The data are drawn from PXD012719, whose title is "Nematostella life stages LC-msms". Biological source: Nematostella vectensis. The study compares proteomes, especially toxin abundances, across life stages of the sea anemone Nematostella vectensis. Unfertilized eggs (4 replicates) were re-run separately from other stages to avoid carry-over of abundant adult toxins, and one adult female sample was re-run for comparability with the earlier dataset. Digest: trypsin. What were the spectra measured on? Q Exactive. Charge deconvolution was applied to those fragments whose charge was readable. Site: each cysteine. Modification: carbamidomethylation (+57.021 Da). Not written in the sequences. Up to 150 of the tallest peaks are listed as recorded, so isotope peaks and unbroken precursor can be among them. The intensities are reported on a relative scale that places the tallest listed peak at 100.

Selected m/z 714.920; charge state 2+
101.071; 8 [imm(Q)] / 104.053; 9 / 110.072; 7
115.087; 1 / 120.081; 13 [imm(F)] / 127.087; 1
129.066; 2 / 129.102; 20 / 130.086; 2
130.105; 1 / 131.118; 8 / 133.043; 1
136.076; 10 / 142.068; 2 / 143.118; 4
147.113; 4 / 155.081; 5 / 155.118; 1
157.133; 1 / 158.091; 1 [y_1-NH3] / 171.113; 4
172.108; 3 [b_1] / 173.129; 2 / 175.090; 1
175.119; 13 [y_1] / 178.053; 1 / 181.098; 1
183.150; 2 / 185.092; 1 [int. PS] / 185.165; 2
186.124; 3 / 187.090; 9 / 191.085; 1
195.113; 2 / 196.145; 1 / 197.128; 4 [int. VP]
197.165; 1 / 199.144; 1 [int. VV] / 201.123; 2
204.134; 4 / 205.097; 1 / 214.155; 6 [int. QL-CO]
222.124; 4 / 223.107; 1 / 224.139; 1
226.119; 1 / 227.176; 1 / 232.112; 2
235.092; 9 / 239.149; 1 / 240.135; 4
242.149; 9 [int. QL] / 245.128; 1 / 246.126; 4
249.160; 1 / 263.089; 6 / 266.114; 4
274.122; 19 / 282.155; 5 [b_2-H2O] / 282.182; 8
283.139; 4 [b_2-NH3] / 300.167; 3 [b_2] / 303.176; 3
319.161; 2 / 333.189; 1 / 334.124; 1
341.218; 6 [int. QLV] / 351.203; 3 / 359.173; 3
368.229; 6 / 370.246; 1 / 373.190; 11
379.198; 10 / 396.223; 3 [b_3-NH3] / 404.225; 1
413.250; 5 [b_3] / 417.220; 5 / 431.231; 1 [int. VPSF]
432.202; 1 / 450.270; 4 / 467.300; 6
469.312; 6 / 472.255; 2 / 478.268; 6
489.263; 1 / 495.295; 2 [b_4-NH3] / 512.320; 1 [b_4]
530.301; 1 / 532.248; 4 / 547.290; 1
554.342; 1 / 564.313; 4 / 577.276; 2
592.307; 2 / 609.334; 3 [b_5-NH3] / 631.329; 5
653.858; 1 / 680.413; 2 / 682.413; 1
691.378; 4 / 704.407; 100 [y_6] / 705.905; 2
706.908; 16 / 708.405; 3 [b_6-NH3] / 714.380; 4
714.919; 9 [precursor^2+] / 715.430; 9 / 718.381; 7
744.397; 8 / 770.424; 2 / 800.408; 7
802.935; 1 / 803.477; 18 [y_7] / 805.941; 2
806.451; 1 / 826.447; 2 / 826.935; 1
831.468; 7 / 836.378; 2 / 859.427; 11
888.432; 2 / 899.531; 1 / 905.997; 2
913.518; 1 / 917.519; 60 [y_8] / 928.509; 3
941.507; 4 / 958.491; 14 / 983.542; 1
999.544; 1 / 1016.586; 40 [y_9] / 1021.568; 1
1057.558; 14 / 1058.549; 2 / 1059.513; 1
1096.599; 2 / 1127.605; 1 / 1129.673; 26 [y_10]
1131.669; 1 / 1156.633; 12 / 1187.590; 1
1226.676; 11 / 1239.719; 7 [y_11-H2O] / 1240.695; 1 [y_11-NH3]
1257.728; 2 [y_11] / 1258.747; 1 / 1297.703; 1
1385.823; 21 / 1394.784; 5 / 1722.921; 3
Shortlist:
- [Carbamyl]-KQLVNVPSFVVR [fairly high, 85%]
- another sequence or form [very low, 15%]
Elemental formula: C65H109N19O17; Intensity explained: 43%; Backbone bonds with an ion: 7 of 11; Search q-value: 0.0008